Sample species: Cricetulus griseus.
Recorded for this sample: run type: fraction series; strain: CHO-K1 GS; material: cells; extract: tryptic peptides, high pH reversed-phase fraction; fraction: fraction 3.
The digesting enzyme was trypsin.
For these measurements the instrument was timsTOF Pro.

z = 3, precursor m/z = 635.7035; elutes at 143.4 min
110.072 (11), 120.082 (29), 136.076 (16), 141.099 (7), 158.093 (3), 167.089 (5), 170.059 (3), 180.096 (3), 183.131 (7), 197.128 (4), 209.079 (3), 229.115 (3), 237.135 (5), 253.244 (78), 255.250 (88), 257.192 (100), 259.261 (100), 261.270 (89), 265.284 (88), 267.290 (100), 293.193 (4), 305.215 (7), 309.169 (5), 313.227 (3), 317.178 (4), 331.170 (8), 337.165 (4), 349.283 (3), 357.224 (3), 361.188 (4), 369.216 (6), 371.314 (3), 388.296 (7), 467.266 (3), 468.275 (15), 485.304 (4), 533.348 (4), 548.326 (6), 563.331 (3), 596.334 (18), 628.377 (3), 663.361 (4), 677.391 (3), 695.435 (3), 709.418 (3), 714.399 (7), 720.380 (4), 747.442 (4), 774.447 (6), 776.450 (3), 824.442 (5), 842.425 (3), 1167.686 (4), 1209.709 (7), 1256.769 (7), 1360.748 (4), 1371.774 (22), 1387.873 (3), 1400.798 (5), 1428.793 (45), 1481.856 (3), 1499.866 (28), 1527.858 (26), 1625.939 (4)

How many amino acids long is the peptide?
A total of 11 residues.

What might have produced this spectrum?
[+304.2071]-YQLDK[+304.2071]DGVVLF
Estimated confidence: 0.99

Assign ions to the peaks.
[(120.082, "immonium F"), (136.076, "immonium Y"), (305.215, "tag ion"), (468.275, "b1"), (596.334, "b2"), (677.391, "b6-H2O^2"), (709.418, "b3"), (824.442, "b4"), (1371.774, "b6"), (1400.798, "a7"), (1428.793, "b7"), (1499.866, "a8"), (1527.858, "b8")]

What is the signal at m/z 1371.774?
The ion observed at m/z 1371.774 is b6. It represents the first 6 residues (YQLDKD), charge 1+.